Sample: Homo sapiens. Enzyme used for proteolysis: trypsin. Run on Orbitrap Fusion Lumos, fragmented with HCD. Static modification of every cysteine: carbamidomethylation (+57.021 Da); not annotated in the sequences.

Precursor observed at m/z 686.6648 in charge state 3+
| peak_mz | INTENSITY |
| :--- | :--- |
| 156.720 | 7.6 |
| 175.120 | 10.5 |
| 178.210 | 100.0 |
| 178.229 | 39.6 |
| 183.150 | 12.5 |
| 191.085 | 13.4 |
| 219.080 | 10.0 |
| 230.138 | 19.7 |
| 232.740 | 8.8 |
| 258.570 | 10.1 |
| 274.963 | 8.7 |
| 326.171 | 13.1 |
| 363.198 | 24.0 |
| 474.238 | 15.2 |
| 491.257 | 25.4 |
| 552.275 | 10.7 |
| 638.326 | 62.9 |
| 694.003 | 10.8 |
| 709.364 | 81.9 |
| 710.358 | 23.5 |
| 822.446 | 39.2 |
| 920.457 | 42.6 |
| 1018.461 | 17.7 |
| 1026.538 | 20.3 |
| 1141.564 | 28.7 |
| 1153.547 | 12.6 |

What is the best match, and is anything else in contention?
MSPLDMK[GG]DGFLAFQTSR
Confidence in the match: confident, 99%
Runners-up: n/a

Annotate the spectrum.
175.120: y1
191.085: a2
219.080: b2
326.171: internal PLD
363.198: y3
491.257: y4
638.326: y5
709.364: y6
822.446: y7
920.457: y15^2+
1026.538: y9
1141.564: y10

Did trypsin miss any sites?
None present.

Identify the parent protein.
Trafficking protein particle complex subunit 1 (TRAPPC1, Q9Y5R8), residues 52 to 68.